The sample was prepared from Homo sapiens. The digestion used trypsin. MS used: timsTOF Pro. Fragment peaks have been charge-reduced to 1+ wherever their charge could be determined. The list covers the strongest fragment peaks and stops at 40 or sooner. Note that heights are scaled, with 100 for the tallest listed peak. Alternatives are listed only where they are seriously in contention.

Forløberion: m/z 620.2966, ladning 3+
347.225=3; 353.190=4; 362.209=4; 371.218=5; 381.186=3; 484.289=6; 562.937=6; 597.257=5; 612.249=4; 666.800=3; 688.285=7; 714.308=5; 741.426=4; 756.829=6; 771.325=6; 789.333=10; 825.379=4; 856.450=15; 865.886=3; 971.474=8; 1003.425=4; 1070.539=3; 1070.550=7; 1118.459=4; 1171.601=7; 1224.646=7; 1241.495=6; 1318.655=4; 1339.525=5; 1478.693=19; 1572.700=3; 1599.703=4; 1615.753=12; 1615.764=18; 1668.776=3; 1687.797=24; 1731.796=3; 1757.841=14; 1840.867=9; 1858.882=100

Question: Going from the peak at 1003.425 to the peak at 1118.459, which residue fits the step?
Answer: The distance between the peaks is 115.034, which fits the residue mass of aspartate (D), 115.027.

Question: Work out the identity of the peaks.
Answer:
y3 347.225
a4 353.190
y6-H2O²⁺ 362.209
y6²⁺ 371.218
b4 381.186
y4 484.289
y14³⁺ 562.937
b6 688.285
y6 741.426
b13²⁺ 756.829
b7-H2O 771.325
b7 789.333
y7 856.450
y8 971.474
b9 1003.425
y9 1070.550
b10 1118.459
y10 1171.601
y11 1318.655
y12 1478.693
b14 1599.703
y13 1615.753
y14-H2O 1668.776
y15 1757.841
p 1858.882

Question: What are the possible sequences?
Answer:
#1 TAAHC[+57.0215]FTVDDKEHSIK (prob. 0.99)